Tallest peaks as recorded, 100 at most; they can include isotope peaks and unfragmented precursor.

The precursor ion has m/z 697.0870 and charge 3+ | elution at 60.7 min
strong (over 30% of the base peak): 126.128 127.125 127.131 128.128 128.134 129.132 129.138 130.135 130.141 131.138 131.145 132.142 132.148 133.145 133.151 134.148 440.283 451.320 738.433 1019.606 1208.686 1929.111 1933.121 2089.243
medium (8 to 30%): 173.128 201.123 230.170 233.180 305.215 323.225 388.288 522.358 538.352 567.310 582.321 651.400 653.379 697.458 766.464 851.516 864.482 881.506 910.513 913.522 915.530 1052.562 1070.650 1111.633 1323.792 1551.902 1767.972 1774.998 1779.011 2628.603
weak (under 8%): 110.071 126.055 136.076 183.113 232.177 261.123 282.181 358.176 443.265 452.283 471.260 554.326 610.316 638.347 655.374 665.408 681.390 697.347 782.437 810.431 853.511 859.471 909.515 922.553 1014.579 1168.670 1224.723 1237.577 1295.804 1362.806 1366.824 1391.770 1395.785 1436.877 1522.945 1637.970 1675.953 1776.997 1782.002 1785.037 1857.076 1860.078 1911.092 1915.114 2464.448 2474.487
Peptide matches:
#1 [TMTpro]-FN[Deamidated]AK[TMTpro]PGVIDSK[TMTpro] (99%)
Modifications: a TMTpro tag on the N-terminus, deamidation on N2, a TMTpro tag on K4 and a TMTpro tag on K11
Formula: C77[13C]21H160N16[15N]6O26
Calculated monoisotopic mass: 2088.2401 Da
Precursor error: -0.4 ppm
From protein: Disks large homolog 2 (Dlg2, Q63622)
Protein positions: 615-625
Annotated peaks: 126.128 [reporter ion]; 127.125 [reporter ion]; 127.131 [reporter ion]; 128.128 [reporter ion]; 128.134 [reporter ion]; 129.132 [reporter ion]; 129.138 [reporter ion]; 130.135 [reporter ion]; 130.141 [reporter ion]; 131.138 [reporter ion]; 131.145 [reporter ion]; 132.142 [reporter ion]; 132.148 [reporter ion]; 133.145 [reporter ion]; 133.151 [reporter ion]; 134.148 [reporter ion]; 305.215 [whole tag]; 451.320 [y1]; 452.283 [b1]; 538.352 [y2]; 567.310 [b2]; 638.347 [b3]; 653.379 [y3]; 766.464 [y4]; 922.553 [y6]; 1019.606 [y7]; 1070.650 [b4]; 1224.723 [b6]; 1295.804 [a7]; 1323.792 [b7]; 1436.877 [b8]; 1522.945 [y9]; 1551.902 [b9]; 1637.970 [y10]; 2089.243 [p]

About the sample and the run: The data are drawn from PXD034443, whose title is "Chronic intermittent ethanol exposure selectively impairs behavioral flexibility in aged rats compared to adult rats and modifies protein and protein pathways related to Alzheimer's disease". Taxon: Rattus norvegicus. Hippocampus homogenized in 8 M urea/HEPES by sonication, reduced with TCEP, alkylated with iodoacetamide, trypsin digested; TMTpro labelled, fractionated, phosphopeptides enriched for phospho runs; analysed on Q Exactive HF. The sample: material: hippocampus; time: young adult (8 weeks old at start); tmt mix: ethanol gavage and water gavage rats; fraction: 11. Proteolysis: trypsin. Acquired on Q Exactive HF.